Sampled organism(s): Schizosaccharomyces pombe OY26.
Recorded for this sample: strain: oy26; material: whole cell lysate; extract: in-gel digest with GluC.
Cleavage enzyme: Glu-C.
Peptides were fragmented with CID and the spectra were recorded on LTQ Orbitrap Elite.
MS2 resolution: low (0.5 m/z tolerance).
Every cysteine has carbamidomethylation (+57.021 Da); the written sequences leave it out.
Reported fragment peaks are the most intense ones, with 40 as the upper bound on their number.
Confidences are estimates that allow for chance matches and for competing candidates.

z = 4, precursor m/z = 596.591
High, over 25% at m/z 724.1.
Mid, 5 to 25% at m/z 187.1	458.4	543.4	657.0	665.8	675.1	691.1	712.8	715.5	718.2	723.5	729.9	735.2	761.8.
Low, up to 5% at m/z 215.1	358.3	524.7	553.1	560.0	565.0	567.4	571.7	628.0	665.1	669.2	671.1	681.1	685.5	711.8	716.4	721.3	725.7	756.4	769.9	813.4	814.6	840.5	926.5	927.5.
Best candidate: TLVNRTAGLKNANDSLKGRILE (99%)
Modifications: none
Formula: C101H179N33O33
Explained intensity: 65%
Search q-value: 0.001
Neutral mass: 2382.335 Da
Stretches of unproven order: T1-L2, N4-T6, N11-D14, S15-L16, K17-E22
Fragment matches:
y6: 715.5
y6^2+: 358.3
y8^2+: 458.4
y12^2+: 665.8
y13^2+: 729.9
y15^2+: 814.6
y19^3+: 691.1
y20^3+: 724.1
b2: 215.1
b6: 685.5
b7: 756.4
b8: 813.4
b9: 926.5
b14^2+: 735.2
a2: 187.1
y6 iso1: 716.4